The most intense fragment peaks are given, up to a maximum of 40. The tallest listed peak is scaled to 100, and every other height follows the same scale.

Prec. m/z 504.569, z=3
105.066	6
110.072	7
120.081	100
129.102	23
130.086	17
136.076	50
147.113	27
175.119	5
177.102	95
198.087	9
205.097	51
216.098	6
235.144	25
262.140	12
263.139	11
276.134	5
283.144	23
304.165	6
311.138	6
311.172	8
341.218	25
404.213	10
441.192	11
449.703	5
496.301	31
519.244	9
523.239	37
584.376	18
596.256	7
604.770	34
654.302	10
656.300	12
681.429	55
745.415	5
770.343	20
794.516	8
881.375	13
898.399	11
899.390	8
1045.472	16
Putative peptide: GFVYFQNHDAADK
Probability correct: 99%
Mods: none | Molecular formula: C69H94N18O21 | Intensity explained: 78% | Protein's organism: Homo sapiens | Neutral mass: 1510.685 Da
Peak identities: 110.072 -> H immonium, 120.081 -> F immonium, 129.102 -> y1-H2O, 130.086 -> y1-NH3, 136.076 -> Y immonium, 147.113 -> y1, 177.102 -> a2, 205.097 -> b2, 235.144 -> int(VY-CO), 262.140 -> y2, 263.139 -> int(VY), 276.134 -> int(FQ), 283.144 -> int(YF-CO), 304.165 -> b3, 311.138 -> int(YF), 404.213 -> y4, 441.192 -> y8-NH3^2+, 449.703 -> y8^2+, 519.244 -> y5, 523.239 -> y9^2+, 596.256 -> y10-NH3^2+, 604.770 -> y10^2+, 654.302 -> y11^2+, 656.300 -> y6, 770.343 -> y7, 881.375 -> y8-NH3, 898.399 -> y8, 1045.472 -> y9

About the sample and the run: The sample was prepared from Homo sapiens. Experimental condition: run type: fraction series; strain: Hep3B; material: cells; health: hepatocellular carcinoma; method: Q Exactive, data-dependent LC-MS/MS; fraction: fraction 5. Fragmentation technique: HCD.